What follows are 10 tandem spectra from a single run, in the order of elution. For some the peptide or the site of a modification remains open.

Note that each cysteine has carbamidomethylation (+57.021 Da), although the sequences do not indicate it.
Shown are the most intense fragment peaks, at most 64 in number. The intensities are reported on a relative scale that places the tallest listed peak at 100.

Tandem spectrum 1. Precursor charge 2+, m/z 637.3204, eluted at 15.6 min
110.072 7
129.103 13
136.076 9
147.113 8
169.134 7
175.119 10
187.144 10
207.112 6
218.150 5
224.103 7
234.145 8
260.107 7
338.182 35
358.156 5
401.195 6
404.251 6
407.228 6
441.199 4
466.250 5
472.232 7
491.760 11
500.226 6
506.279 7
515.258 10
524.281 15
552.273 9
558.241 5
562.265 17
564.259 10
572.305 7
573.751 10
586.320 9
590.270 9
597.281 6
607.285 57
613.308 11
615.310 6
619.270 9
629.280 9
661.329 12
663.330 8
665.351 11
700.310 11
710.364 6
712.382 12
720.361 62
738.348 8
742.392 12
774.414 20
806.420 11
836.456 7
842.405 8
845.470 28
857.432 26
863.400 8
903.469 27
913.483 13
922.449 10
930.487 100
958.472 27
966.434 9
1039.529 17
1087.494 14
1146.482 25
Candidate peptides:
  ALETHLPGDYR at M+2, almost certain, 99%
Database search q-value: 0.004 | Measured neutral mass: 1272.626 Da (M+2 peak)
Peak labels: 175.119 = y1 | 338.182 = y2 | 607.285 = y5 | 720.361 = y6 | 857.432 = y7 | 958.472 = y8 | 552.273 = b5 | 665.351 = b6 | 524.281 = a5 | 110.072 = imm H | 136.076 = imm Y

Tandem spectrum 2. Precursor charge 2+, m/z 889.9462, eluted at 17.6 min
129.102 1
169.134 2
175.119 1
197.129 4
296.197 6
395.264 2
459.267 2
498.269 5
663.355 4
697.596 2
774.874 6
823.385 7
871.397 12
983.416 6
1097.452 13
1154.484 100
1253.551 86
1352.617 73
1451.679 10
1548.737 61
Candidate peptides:
  KTPVVVGNCCGFAVNR at M+1, almost certain, 99%
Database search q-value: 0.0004 | Measured neutral mass: 1777.878 Da (M+1 peak)
Peak labels: 175.119 = y1 | 459.267 = y4 | 663.355 = y6 | 823.385 = y7 | 983.416 = y8 | 1097.452 = y9 | 1154.484 = y10 | 1253.551 = y11 | 1352.617 = y12 | 1451.679 = y13 | 1548.737 = y14 | 774.874 = y14 2+ | 169.134 = int(PV-CO) | 197.129 = int(PV) | 296.197 = int(PVV) | 395.264 = int(PVVV)

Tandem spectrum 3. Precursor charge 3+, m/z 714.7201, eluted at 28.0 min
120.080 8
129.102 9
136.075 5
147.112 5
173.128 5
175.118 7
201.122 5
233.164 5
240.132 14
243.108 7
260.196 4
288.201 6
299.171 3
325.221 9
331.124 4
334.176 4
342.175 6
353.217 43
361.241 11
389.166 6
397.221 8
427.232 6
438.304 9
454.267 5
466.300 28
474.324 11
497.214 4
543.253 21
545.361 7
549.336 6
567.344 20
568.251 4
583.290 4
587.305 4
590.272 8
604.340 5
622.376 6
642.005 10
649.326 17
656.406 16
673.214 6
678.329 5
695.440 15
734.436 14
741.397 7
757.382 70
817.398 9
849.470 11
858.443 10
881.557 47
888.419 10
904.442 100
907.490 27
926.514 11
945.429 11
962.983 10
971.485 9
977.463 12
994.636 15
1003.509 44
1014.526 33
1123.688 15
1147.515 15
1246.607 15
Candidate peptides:
  LSQDTEDTKELPKPWIIK at M+1, almost certain, 99%
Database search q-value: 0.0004 | Measured neutral mass: 2141.138 Da (M+1 peak)
Peak labels: 147.112 = y1 | 260.196 = y2 | 656.406 = y5 | 881.557 = y7 | 994.636 = y8 | 1123.688 = y9 | 734.436 = y12 2+ | 849.470 = y14 2+ | 1014.526 = y17 2+ | 201.122 = b2 | 1147.515 = b10 | 129.102 = y1-H2O | 173.128 = a2 | 331.124 = int(SQD) | 397.221 = int(PWI)

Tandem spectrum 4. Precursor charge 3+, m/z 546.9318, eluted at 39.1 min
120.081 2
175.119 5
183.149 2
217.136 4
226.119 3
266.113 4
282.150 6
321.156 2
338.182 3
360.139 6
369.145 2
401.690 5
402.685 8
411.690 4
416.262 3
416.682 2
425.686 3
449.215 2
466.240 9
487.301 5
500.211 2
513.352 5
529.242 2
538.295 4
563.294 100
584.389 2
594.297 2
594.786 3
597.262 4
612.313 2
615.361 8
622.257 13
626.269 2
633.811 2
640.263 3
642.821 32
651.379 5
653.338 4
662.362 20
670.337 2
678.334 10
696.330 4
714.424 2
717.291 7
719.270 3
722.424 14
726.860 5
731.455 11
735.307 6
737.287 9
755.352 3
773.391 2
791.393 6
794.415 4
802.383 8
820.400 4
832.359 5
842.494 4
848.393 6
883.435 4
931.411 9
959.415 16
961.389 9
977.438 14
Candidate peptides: no reliable match
Measured neutral mass: 1637.774 Da

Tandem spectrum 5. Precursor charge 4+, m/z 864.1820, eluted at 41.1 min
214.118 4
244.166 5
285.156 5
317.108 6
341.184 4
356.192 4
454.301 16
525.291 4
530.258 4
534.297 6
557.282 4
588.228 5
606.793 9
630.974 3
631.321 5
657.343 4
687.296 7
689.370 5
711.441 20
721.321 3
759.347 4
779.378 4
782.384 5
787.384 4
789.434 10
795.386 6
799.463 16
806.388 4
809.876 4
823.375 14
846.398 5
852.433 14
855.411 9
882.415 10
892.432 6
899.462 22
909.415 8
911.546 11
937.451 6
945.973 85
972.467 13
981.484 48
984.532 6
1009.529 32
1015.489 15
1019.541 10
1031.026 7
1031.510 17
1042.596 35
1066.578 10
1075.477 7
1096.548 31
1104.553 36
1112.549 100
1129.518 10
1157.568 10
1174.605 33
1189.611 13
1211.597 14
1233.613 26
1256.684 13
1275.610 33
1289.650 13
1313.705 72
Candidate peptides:
  AAAAAAN(+0.98)GSSSSLSVFVAPSCSLLHSPHSLEAEVK, more likely than not, 70%
  AAAAAANGSSSSLSVFVAPSCSLLHSPHSLEAEVK at M+1, less likely, 20%
Measured neutral mass: 3452.699 Da
Peak labels (top candidate): 1009.529 = y9 | 1096.548 = y10 | 1233.613 = y11 | 945.973 = y17 2+ | 630.974 = y17 3+ | 981.484 = y18 2+ | 1031.026 = y19 2+ | 1104.553 = y20 2+ | 214.118 = b3 | 285.156 = b4 | 356.192 = b5 | 557.282 = y5-H2O | 937.451 = y17-NH3 2+ | 972.467 = y18-H2O 2+ | 1129.518 = b14-H2O

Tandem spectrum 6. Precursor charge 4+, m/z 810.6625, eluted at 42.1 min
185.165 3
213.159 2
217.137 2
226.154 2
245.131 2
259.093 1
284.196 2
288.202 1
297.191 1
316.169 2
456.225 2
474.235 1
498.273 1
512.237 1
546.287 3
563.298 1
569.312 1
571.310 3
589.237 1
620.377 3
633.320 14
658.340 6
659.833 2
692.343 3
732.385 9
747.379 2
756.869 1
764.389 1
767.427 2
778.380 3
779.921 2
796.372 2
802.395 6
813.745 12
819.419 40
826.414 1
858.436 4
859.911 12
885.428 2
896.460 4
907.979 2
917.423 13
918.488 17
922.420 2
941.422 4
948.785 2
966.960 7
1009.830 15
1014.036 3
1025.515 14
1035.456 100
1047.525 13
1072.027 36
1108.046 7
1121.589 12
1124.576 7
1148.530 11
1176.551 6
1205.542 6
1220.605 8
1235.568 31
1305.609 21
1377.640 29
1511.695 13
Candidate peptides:
  VIAISSDDPKAPLVN(+0.98)DVADVEREFPGELDK, highly likely, 90%
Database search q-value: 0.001 | Measured neutral mass: 3238.621 Da
Peak labels: 658.340 = y6 | 659.833 = y11 2+ | 802.395 = y14 2+ | 859.911 = y15 2+ | 917.423 = y16 2+ | 966.960 = y17 2+ | 1072.027 = y19 2+ | 813.745 = y22 3+ | 1009.830 = y28 3+ | 1047.525 = y29 3+ | 213.159 = b2 | 284.196 = b3 | 185.165 = a2 | 297.191 = int(PKA) | 512.237 = int(PGELD)

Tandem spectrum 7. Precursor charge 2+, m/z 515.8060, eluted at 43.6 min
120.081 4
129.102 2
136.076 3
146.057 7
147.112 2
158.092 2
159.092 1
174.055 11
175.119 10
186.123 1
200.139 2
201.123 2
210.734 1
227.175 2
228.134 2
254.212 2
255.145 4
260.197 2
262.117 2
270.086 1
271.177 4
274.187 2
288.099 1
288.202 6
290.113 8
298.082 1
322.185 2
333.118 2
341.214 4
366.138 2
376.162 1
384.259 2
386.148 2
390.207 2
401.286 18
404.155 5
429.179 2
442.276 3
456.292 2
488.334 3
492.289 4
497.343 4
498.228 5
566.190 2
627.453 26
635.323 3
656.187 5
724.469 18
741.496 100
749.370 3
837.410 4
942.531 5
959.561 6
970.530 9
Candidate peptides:
  AW(+31.99)NILLLR, highly likely, 90%
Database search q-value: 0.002 | Measured neutral mass: 1029.597 Da
Peak labels: 175.119 = y1 | 288.202 = y2 | 401.286 = y3 | 627.453 = y5 | 741.496 = y6 | 959.561 = y7 | 290.113 = b2 | 404.155 = b3 | 158.092 = y1-NH3 | 271.177 = y2-NH3 | 384.259 = y3-NH3 | 497.343 = y4-NH3 | 724.469 = y6-NH3 | 942.531 = y7-NH3 | 386.148 = b3-H2O | 262.117 = a2 | 376.162 = a3 | 200.139 = int(NI-CO) | 227.175 = int(IL) | 228.134 = int(NI) | 333.118 = int(W(+31.99)N) | 159.092 = imm W

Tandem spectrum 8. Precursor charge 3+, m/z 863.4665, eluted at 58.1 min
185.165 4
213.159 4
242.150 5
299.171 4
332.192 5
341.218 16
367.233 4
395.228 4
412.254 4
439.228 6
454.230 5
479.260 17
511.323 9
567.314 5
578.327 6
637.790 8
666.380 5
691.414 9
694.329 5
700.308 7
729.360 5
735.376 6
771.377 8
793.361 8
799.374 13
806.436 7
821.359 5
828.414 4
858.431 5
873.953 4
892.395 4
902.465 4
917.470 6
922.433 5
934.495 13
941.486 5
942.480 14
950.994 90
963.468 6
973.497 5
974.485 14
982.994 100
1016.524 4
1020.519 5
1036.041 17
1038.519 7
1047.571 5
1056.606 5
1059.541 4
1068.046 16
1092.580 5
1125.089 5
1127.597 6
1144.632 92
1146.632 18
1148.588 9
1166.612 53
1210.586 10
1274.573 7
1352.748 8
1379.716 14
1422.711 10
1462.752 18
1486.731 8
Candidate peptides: unknown
Measured neutral mass: 2587.378 Da

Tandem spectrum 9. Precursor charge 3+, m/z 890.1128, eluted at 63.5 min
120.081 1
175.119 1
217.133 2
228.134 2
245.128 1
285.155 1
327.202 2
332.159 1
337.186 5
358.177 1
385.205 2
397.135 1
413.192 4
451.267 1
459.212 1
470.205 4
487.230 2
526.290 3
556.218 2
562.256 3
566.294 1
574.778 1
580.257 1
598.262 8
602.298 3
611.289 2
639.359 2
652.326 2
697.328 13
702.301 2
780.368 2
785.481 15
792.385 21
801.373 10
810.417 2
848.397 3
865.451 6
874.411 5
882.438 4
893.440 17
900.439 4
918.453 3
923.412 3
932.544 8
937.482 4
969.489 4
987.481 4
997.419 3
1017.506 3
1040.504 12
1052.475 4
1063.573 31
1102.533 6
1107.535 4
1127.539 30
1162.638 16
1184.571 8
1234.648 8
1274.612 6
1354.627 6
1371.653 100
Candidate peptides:
  N(+0.98)GGSSGLQVVVQGIPFSFTPEDLYR, highly likely, 85%
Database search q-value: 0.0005 | Measured neutral mass: 2667.317 Da
Peak labels: 175.119 = y1 | 451.267 = y3 | 566.294 = y4 | 792.385 = y6 | 893.440 = y7 | 1040.504 = y8 | 1127.539 = y9 | 1274.612 = y10 | 1371.653 = y11 | 702.301 = b8 | 801.373 = b9 | 900.439 = b10 | 1184.571 = b13 | 1354.627 = y11-NH3 | 882.438 = b10-H2O | 217.133 = int(PF-CO) | 228.134 = int(QV) | 245.128 = int(PF) | 285.155 = int(VQG) | 327.202 = int(QVV) | 332.159 = int(PFS) | 120.081 = imm F

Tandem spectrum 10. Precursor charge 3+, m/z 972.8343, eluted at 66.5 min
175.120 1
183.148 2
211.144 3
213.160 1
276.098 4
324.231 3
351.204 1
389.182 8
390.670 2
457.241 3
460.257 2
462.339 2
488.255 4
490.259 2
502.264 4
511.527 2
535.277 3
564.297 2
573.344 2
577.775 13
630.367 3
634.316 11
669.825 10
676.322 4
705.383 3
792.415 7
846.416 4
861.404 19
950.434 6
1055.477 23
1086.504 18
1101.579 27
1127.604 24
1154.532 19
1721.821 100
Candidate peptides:
  GW(+31.99)LVLLPILSAPFVYEHCIADDVTR, about even, 40%
Measured neutral mass: 2915.481 Da
Peak labels: 175.120 = y1 | 490.259 = y4 | 676.322 = y6 | 1086.504 = y9 | 1721.821 = y14 | 861.404 = y14 2+ | 276.098 = b2 | 389.182 = b3 | 488.255 = b4 | 460.257 = a4 | 183.148 = int(LP-CO) | 211.144 = int(LP) | 213.160 = int(LV) | 324.231 = int(LLP)

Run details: The biological material was derived from Polytomella sp. SAG 198.80. Digestion enzyme: trypsin. The instrument used was Q Exactive HF.